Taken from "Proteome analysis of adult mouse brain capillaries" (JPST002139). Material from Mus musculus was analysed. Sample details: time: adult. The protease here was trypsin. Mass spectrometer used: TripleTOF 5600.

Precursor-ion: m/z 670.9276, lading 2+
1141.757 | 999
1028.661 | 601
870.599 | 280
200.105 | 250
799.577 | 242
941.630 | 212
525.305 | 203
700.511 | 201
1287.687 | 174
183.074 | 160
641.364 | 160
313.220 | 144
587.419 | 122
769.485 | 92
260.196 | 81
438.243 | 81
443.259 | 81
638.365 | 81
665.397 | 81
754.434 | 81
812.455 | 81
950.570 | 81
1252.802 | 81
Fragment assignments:
260.196 y2
587.419 y5
799.577 y7
870.599 y8
941.630 y9
1028.661 y10
1141.757 y11
200.105 b2
641.364 b7
754.434 b8
1252.802 y12-NH3
183.074 b2-NH3
950.570 b10-H2O
Call: AQLSAAVLTLLIK
Est. probability: 0.99
Calculated monoisotopic mass: 1339.8439 Da | Bonds covered: 8 of 12 | Organism: Mus musculus | Order not fixed by the main ion series: A1-Q2, T9-L11, I12-K13